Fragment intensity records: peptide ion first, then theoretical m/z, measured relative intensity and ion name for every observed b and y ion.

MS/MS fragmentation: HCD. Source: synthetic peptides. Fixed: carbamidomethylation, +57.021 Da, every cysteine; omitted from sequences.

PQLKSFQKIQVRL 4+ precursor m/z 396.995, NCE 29
132.102  20.4 y1
226.119  66.7 b2
234.152  4.3 b4^2
277.668  9.7 b5^2
288.203  12.9 y2
314.711  7.5 y5^2
339.203  30.1 b3
344.550  4.3 y8^3
351.203  5.4 b6^2
378.758  19.4 y6^2
387.271  41.9 y3
416.259  11.8 y10^3
442.787  18.3 y7^2
453.954  18.3 y11^3
467.298  5.4 b4
479.279  15.1 b8^2
485.293  22.6 b12^3
496.640  19.4 y12^3
515.330  100.0 y4
516.322  54.8 y8^2
559.838  64.5 y9^2
623.885  23.7 y10^2
628.414  65.6 y5
680.427  6.5 y11^2
756.509  30.1 y6
884.568  6.5 y7

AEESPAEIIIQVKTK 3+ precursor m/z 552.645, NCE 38
147.113  10.8 y1
201.087  100.0 b2
248.160  30.8 y2
330.130  9.2 b3
358.737  6.2 y6^2
376.255  38.5 y3
415.279  1.5 y7^2
417.162  4.6 b4
471.821  3.1 y8^2
475.324  36.9 y4
514.214  7.7 b5
536.342  3.1 y9^2
571.861  4.6 y10^2
585.251  4.6 b6
603.382  40.0 y5
620.387  30.8 y11^2
663.903  4.6 y12^2
714.294  9.2 b7
716.466  72.3 y6
827.378  4.6 b8
829.551  61.5 y7
942.635  33.8 y8
1071.677  23.1 y9
1142.714  15.4 y10
1239.767  6.2 y11

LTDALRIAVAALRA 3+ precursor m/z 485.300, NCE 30
335.698  2.3 b6^2
359.240  5.8 y3
430.277  12.8 y4
470.806  3.5 y9^2
501.314  24.4 y5
527.348  100.0 y10^2
600.383  15.1 y6
670.388  5.8 b6
671.420  4.7 y7
682.922  4.7 b13^2
783.472  1.2 b7
784.504  2.3 y8
854.509  3.5 b8

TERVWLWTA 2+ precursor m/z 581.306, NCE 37
191.103  60.0 y2
231.098  3.0 b2
336.677  3.0 b5^2
377.182  2.0 y3
387.199  22.0 b3
393.219  3.0 b6^2
486.267  17.0 b4
536.782  3.0 b8^2
672.346  52.0 b5
785.430  100.0 b6
931.515  3.0 y7
971.510  36.0 b7